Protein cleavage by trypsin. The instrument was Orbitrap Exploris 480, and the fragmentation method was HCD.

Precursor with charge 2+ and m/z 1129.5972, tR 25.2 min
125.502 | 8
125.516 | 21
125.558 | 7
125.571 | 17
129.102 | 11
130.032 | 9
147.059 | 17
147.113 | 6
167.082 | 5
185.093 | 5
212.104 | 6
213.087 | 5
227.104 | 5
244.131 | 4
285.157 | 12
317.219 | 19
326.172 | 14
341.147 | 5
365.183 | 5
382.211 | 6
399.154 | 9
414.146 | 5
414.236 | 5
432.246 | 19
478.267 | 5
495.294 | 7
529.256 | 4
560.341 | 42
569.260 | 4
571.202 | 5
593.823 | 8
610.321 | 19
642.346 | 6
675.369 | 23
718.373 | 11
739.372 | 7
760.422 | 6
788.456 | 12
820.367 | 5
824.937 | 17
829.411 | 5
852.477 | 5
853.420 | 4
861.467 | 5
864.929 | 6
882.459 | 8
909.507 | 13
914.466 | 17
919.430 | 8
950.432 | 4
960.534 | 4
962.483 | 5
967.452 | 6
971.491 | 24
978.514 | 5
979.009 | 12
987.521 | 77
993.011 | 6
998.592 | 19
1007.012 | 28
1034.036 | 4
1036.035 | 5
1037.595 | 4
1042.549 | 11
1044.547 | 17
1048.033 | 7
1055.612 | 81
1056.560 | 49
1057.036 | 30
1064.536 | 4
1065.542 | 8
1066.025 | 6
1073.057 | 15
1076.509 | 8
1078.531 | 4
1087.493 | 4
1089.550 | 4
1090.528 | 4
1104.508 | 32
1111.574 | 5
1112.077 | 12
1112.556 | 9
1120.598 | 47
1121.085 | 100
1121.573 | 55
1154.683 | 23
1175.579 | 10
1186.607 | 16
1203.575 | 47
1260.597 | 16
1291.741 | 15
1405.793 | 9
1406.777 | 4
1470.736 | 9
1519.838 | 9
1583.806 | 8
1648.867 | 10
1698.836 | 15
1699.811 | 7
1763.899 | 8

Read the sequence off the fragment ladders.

A precursor at m/z 1129.5972 with charge 2+ means a neutral mass of 2257.180 Da.

For the y series, read from the C-terminus and start from water plus a proton (19.018):
y1 147.113: +128.095 = K
y3 317.219: +170.106 = a gap (could be A + V, or G + L/I, in either order)
y4 432.246: +115.027 = D
y5 560.341: +128.095 = K
y6 675.369: +115.028 = D
y7 788.456: +113.087 = L/I
y9 998.592: +210.136 = a gap (could be L/I + P, in either order)
y10 1055.612: +57.020 = G
y11 1154.683: +99.071 = V
y12 1291.741: +137.058 = H
y13 1405.793: +114.052 = N
y14 1519.838: +114.045 = N
y15 1648.867: +129.029 = E
y16 1763.899: +115.032 = D
Step from the final y ion to the whole peptide (MH+): 494.29 = a gap of unknown composition

Stepping through the b ions from the N-terminus, beginning from a proton (1.007):
b(n) 285.157: +284.150 = a gap (could be Q + R, in either order)
b(n) 382.211: +97.054 = P
b(n) 495.294: +113.083 = L/I
b(n) 610.321: +115.027 = D
b(n) 739.372: +129.051 = E
b(n) 853.420: +114.048 = N
b(n) 967.452: +114.032 = N
b(n) 1104.508: +137.056 = H
b(n) 1203.575: +99.067 = V
b(n) 1260.597: +57.022 = G
b(n) 1470.736: +210.139 = a gap (could be L/I + P, in either order)
b(n) 1583.806: +113.070 = L/I
b(n) 1698.836: +115.030 = D

Combined: (284.150 Da)PLDENNHVG(210.139 Da)LDKD(170.106 Da)K. These steps give only the mass of each gap. L = Leu or Ile.

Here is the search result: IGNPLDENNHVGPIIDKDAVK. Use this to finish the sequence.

Gap 284.150 -> IGN (284.148)
Gap 210.139 -> PI (210.137)
Gap 170.106 -> AV (170.106)
Total: 2257.170 Da calculated, 2257.180 Da from the precursor.

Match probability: 99%
Peaks accounted for: 129.102: y1-H2O, 147.113: y1, 212.104: int(NP), 244.131: int(DK), 285.157: b3, 317.219: y3, 326.172: int(PLD), 365.183: b4-NH3, 382.211: b4, 414.236: y4-H2O, 432.246: y4, 478.267: b5-NH3, 495.294: b5, 560.341: y5, 569.260: int(PLDEN), 610.321: b6, 675.369: y6, 739.372: b7, 760.422: y14(2+), 788.456: y7, 824.937: y15(2+), 853.420: b8, 882.459: y16(2+), 950.432: b9-NH3, 962.483: b18-H2O(2+), 967.452: b9, 971.491: b18(2+), 978.514: y18-H2O(2+), 979.009: y18-NH3(2+), 987.521: y18(2+), 998.592: y9, 1007.012: b19(2+), 1036.035: y19-NH3(2+), 1037.595: y10-H2O, 1044.547: y19(2+), 1048.033: b20-NH3(2+), 1055.612: y10, 1056.560: b20(2+), 1064.536: y20-NH3(2+), 1073.057: y20(2+), 1076.509: a10, 1087.493: b10-NH3, 1104.508: b10, 1120.598: prec-H2O(2+), 1121.085: prec-NH3(2+), 1154.683: y11, 1175.579: a11, 1203.575: b11, 1260.597: b12, 1291.741: y12, 1405.793: y13, 1470.736: b14, 1519.838: y14, 1583.806: b15, 1648.867: y15, 1698.836: b16, 1763.899: y16